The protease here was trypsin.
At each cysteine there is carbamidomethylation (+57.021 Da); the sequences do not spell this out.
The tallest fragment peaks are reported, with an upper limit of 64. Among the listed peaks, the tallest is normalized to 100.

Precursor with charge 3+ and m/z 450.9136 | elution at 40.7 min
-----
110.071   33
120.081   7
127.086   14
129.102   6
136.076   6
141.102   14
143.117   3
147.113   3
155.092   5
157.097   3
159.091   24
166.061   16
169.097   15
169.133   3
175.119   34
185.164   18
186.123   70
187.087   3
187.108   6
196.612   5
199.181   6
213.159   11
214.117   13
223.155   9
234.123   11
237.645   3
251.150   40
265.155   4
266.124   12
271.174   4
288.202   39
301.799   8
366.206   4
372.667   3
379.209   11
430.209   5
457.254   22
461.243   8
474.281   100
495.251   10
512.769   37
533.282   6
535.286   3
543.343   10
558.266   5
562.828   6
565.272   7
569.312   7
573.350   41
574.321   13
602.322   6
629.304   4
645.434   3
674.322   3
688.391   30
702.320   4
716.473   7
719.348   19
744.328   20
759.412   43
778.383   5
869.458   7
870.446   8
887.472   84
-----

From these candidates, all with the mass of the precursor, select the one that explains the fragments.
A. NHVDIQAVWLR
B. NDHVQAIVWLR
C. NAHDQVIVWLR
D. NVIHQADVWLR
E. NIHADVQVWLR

The peptide is NVIHQADVWLR (D). b and y ions matched to peaks: 6 for A, 6 for B, 6 for C, 11 for D and 6 for E.

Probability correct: 0.99
Fragment annotation:
ion	m/z
y1	175.12
y2	288.20
y3	474.28
y3^2+	237.65
y4	573.35
y6	759.41
y7	887.47
y8^2+	512.77
y9^2+	569.31
b2	214.12
b7	778.38
y2-NH3	271.17
y3-NH3	457.25
y7-H2O	869.46
y7-NH3	870.45
a2	186.12
int VI-CO	185.16
int VI	213.16
int IH-CO	223.16
int IH	251.15
int HQ	266.12
int IHQ	379.21
imm(H)	110.07
imm(W)	159.09